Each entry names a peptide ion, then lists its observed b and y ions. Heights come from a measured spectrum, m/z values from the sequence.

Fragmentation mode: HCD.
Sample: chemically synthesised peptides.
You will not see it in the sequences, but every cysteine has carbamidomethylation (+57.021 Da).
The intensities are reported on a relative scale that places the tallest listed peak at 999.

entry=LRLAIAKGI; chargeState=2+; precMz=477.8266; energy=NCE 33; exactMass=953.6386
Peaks
peak(132.102, 120) (y1+)
peak(189.123, 210) (y2+)
peak(270.192, 30) (b2+)
peak(284.202, 10) (b5++)
peak(317.218, 190) (y3+)
peak(383.769, 40) (b7++)
peak(388.255, 60) (y4+)
peak(412.279, 360) (b8++)
peak(421.285, 240) (y8++)
peak(454.314, 110) (b4+)
peak(567.398, 350) (b5+)
peak(572.377, 10) (y6+)
peak(638.435, 999) (b6+)
peak(685.461, 20) (y7+)
peak(766.530, 380) (b7+)
peak(823.551, 50) (b8+)
peak(841.562, 50) (y8+)

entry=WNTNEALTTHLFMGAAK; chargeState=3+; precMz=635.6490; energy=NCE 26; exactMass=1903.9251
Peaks
peak(147.113, 107) (y1+)
peak(301.130, 178) (b2+)
peak(437.734, 107) (y8++)
peak(488.258, 71) (y9++)
peak(538.781, 143) (y10++)
peak(595.324, 143) (y11++)
peak(630.842, 357) (y12++)
peak(695.363, 214) (y13++)
peak(737.401, 143) (y7+)
peak(752.385, 321) (y14++)
peak(802.909, 999) (y15++)
peak(859.930, 642) (y16++)
peak(874.460, 107) (y8+)
peak(879.917, 71) (b16++)
peak(975.508, 71) (y9+)
peak(1076.556, 143) (y10+)

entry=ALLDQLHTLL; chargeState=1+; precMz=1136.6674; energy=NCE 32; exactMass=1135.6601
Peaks
peak(185.128, 130) (b2+)
peak(298.213, 140) (b3+)
peak(346.234, 20) (y3+)
peak(413.239, 180) (b4+)
peak(483.293, 859) (y4+)
peak(541.298, 519) (b5+)
peak(596.377, 130) (y5+)
peak(654.382, 500) (b6+)
peak(724.435, 80) (y6+)
peak(791.441, 929) (b7+)
peak(839.462, 80) (y7+)
peak(892.489, 999) (b8+)
peak(952.546, 70) (y8+)
peak(1005.573, 440) (b9+)

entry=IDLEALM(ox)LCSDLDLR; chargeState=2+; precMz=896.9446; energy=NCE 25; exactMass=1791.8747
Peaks
peak(175.119, 160) (y1+)
peak(229.118, 190) (b2+)
peak(288.203, 480) (y2+)
peak(342.202, 220) (b3+)
peak(403.230, 220) (y3+)
peak(471.245, 230) (b4+)
peak(516.314, 140) (y4+)
peak(542.282, 589) (b5+)
peak(569.765, 60) (y9++)
peak(626.307, 100) (y10++)
peak(631.341, 130) (y5+)
peak(655.366, 250) (b6+)
peak(661.826, 100) (y11++)
peak(718.373, 420) (y6+)
peak(726.347, 110) (y12++)
peak(782.889, 320) (y13++)
peak(802.401, 390) (b7+)
peak(840.403, 40) (y14++)
peak(878.404, 999) (y7+)
peak(915.486, 200) (b8+)
peak(991.488, 839) (y8+)
peak(1075.516, 100) (b9+)
peak(1138.523, 999) (y9+)
peak(1251.607, 619) (y10+)
peak(1277.575, 70) (b11+)
peak(1322.644, 579) (y11+)
peak(1390.659, 40) (b12+)
peak(1451.687, 140) (y12+)
peak(1505.686, 50) (b13+)
peak(1564.771, 30) (y13+)
peak(1618.770, 20) (b14+)

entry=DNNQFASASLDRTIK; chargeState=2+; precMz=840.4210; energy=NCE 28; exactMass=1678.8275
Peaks
peak(147.113, 230) (y1+)
peak(230.077, 280) (b2+)
peak(260.197, 80) (y2+)
peak(344.120, 240) (b3+)
peak(361.245, 50) (y3+)
peak(472.179, 490) (b4+)
peak(517.346, 360) (y4+)
peak(531.301, 20) (y10++)
peak(604.835, 80) (y11++)
peak(619.247, 320) (b5+)
peak(632.373, 140) (y5+)
peak(668.865, 160) (y12++)
peak(690.284, 100) (b6+)
peak(710.826, 60) (b13++)
peak(725.886, 290) (y13++)
peak(745.457, 130) (y6+)
peak(767.368, 30) (b14++)
peak(777.316, 40) (b7+)
peak(782.908, 609) (y14++)
peak(848.353, 30) (b8+)
peak(903.526, 390) (y8+)
peak(935.385, 20) (b9+)
peak(990.558, 829) (y9+)
peak(1061.595, 999) (y10+)
peak(1208.663, 789) (y11+)
peak(1336.722, 100) (y12+)
peak(1420.645, 60) (b13+)
peak(1450.765, 30) (y13+)
peak(1533.729, 150) (b14+)